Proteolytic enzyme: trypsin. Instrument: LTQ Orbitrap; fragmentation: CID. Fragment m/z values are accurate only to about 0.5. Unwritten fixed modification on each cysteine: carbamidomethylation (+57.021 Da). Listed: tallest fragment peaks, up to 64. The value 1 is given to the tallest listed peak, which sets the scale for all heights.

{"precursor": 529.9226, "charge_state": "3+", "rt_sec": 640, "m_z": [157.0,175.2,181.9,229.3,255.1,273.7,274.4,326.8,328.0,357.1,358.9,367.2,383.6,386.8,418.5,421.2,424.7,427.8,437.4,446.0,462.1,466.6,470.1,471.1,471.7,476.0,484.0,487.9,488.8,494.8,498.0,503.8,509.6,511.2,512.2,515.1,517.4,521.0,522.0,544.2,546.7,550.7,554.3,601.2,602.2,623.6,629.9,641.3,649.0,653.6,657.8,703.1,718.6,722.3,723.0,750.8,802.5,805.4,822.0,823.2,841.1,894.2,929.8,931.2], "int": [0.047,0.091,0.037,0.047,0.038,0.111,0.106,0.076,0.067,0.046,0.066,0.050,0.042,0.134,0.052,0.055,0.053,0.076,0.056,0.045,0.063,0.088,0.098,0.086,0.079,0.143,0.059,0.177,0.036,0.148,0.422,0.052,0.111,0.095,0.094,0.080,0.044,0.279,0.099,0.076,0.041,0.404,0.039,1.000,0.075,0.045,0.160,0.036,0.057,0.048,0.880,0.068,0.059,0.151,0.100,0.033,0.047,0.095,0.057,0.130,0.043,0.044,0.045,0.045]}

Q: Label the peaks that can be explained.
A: 550.7 y9++; 601.2 y10++; 657.8 y11++; 722.3 y12++; 750.8 y13++; 386.8 b4; 487.9 b5; 470.1 b5-H2O; 273.7 b3 or y4++; 488.8 b5 13C

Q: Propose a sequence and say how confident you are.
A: SGEITPEEAQHHPR 99%

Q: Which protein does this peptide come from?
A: protein-serine/threonine phosphatase (C8U37_101262, A0A2T5IRH3), residues 146 to 159.

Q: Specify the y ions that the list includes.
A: y9, y10, y11, y12 and y13.